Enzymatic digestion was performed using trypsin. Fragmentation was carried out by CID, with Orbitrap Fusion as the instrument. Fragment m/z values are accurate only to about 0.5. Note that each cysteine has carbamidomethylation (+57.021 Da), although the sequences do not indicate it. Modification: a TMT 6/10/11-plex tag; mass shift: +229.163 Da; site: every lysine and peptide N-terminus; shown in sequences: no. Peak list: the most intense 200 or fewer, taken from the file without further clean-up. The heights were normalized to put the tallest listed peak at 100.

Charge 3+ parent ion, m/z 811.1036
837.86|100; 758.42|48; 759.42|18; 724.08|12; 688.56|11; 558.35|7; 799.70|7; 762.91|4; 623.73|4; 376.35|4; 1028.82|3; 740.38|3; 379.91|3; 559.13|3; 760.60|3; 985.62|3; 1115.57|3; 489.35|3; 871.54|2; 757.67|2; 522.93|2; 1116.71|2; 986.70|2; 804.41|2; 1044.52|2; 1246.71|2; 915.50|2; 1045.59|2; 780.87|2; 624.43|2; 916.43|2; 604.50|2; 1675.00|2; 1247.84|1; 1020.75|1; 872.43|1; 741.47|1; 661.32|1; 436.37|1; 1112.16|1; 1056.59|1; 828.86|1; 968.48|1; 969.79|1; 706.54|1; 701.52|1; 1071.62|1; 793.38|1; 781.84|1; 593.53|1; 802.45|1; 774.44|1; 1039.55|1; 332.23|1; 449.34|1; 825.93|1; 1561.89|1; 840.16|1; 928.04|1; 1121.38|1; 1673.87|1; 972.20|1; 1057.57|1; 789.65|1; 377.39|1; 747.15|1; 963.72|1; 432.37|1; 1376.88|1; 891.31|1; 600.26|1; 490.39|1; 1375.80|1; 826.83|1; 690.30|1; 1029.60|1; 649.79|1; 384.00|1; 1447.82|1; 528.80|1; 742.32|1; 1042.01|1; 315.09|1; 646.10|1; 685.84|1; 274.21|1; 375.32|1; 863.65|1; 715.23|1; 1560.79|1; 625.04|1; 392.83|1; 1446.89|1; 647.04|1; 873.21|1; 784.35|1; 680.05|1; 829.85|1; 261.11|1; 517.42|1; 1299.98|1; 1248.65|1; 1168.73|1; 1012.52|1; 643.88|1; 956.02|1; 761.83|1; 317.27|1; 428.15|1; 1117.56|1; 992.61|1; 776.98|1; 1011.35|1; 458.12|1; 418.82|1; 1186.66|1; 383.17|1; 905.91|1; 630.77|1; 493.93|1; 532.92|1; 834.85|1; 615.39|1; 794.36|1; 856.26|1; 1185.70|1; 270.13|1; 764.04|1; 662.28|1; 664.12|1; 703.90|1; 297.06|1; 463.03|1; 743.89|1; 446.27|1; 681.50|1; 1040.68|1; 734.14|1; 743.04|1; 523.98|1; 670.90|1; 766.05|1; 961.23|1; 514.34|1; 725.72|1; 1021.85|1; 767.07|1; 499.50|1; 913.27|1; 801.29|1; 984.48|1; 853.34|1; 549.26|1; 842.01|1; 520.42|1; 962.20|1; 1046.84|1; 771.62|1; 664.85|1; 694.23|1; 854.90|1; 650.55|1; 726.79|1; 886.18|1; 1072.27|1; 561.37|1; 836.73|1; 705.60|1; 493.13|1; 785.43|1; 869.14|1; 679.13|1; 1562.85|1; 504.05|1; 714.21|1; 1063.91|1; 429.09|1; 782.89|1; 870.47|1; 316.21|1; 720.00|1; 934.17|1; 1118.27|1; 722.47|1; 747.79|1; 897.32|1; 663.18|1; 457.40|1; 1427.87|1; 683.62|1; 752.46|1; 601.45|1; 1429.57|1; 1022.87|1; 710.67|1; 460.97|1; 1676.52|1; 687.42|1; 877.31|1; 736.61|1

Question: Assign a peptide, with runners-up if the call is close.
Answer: SPWTTIEAMEANLPGDLK - near certain

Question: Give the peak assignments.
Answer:
| m/z | ion |
|---|---|
| 376.35 | y1 +K |
| 489.35 | y2 +L |
| 758.42 | y5 +PGD |
| 379.91 | y5 2+ |
| 871.54 | y6 +L |
| 985.62 | y7 +N |
| 522.93 | b7 2+ |
| 1115.57 | b8 +A |
| 558.35 | b8 2+ |
| 623.73 | b9 2+ +M |
| 688.56 | b10 2+ +E |
| 724.08 | b11 2+ +A |
| 837.86 | b13 2+ +NL |
| 1028.82 | b17 2+ |
| 740.38 | y5-H2O |
| 377.39 | y1 isotope |
| 490.39 | y2 isotope |
| 741.47 | y5-H2O isotope |
| 759.42 | y5 isotope |
| 872.43 | y6 isotope |
| 986.70 | y7 isotope |
| 1116.71 | b8 isotope |

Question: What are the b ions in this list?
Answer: b7, b8, b9, b10, b11, b13 and b17.

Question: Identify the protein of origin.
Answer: pyruvate dehydrogenase (NADP(+)) (B0F472), residues 512 to 529 (other genes whose proteins hold it: 1).

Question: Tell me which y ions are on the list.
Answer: y1, y2, y5, y6 and y7.